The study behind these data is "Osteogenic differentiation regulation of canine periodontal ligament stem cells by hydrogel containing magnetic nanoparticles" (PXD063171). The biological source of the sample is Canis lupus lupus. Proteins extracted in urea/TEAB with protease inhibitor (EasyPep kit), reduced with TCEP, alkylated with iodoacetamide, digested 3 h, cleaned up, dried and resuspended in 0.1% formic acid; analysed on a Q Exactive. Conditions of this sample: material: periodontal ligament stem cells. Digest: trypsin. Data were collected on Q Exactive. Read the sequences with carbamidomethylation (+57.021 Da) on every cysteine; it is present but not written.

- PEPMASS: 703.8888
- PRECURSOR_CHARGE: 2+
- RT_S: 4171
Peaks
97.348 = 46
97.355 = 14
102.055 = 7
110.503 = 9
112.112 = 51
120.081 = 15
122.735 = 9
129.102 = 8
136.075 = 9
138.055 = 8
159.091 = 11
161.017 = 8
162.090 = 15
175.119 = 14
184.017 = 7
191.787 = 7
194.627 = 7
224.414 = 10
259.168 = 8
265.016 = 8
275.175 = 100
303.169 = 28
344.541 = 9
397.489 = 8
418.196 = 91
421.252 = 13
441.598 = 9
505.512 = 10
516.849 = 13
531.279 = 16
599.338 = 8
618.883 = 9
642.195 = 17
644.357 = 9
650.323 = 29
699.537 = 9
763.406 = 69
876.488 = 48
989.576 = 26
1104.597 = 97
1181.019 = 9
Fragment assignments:
  175.119 y1
  421.252 y3
  650.323 y5
  763.406 y6
  876.488 y7
  989.576 y8
  1104.597 y9
  303.169 b2
  418.196 b3
  531.279 b4
  644.357 b5
  162.090 a1
  275.175 a2
  120.081 immonium F
  136.075 immonium Y
Leading candidate: [Delta:H(2)C(2)]-YLDLILNDFVR (85%)
Mods: an acetaldehyde adduct on the N-terminus; Calculated mass: 1405.7606 Da; Mass error: +1.8 ppm; Cleavages seen: 7 of 10; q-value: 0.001; Neutral mass: 1405.763 Da; Order not fixed by the main ion series: Y1-L2, N7-D8, F9-V10